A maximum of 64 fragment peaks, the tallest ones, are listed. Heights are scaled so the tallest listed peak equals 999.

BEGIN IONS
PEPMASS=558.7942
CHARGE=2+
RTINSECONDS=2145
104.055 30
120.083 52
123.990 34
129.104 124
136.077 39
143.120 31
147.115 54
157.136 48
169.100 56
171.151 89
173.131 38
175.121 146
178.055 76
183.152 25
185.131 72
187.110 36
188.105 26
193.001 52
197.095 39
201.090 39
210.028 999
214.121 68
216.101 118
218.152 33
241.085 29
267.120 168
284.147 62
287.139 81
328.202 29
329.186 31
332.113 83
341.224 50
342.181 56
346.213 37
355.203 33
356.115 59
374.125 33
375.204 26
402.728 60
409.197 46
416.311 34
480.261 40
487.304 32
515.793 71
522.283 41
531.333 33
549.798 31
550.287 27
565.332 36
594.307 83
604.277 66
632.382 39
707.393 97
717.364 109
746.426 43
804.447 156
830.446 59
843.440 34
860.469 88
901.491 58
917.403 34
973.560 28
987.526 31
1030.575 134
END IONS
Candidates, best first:
1) TNALINDAER | 90%
Formula: C45H77N15O18
Theoretical neutral mass: 1115.5571 Da
Mass error: +15.0 ppm
Matched intensity: 15%
Stretches of unproven order: T1-N2, N6-D7, A8-E9
Explained peaks: 175.121: y1; 216.101: b2; 717.364: y6; 287.139: b3; 604.277: y5; 830.446: y7; 901.491: y8; 375.204: y3; 188.105: a2

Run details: Peptides were produced with trypsin as the protease. Note that the data were acquired on Q Exactive HF-X with HCD fragmentation.